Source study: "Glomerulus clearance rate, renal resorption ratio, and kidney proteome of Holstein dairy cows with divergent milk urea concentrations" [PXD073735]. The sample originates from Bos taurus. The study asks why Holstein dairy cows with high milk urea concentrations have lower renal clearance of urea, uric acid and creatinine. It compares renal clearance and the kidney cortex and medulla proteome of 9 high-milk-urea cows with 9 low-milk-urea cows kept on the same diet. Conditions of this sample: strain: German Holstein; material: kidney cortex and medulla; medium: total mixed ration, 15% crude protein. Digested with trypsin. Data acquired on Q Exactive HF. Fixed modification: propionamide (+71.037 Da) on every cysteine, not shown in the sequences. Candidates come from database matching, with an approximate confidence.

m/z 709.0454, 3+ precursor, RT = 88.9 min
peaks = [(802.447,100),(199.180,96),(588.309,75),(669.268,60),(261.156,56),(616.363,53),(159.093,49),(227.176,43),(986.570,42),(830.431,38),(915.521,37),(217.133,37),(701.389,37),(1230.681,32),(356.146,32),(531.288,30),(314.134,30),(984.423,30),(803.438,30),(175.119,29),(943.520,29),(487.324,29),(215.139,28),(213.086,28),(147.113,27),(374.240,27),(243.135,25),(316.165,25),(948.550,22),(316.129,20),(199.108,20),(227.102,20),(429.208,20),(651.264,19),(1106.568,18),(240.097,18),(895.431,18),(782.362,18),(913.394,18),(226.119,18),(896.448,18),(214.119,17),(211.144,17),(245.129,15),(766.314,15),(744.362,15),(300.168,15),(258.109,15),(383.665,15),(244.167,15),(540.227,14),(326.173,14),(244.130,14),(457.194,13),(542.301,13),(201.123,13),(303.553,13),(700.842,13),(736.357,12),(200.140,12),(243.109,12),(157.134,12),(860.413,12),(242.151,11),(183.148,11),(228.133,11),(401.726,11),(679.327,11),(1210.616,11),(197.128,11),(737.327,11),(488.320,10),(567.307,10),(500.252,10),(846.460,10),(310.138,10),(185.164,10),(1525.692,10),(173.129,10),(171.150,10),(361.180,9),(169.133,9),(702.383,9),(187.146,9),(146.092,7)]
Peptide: ILPDTPEEPFALWEILNK
Estimated confidence: high, 99%
Lower-ranked matches: none in contention
Calculated mass: 2124.1143 Da
Mass error: +0.0 ppm
Backbone bonds with an ion: 10 of 17
Source protein: Collagen alpha-1(XIV) chain (COL14A1, E1BA17)
Protein positions: 1303-1320
Organism: Bos taurus
Residues whose order the peaks leave open: P3-E8, P9-F10
Peak identities: 802.45: y6, 199.18: a2, 261.16: y2, 616.36: y5, 159.09: Imm-W, 227.18: b2, 986.57: y8, 915.52: y7, 1230.68: y10, 356.15: int(PEE), 314.13: int(PDT), 487.32: y4, 147.11: y1, 374.24: y3, 316.17: int(PFA), 895.43: b8, 300.17: y5-17^2, 244.17: y4^2, 540.23: int(PDTPE), 326.17: int(LPD), 244.13: y2-17, 457.19: int(TPEE), 542.30: int(LWEI), 401.73: y6^2, 1210.62: b11, 500.25: int(ALWE)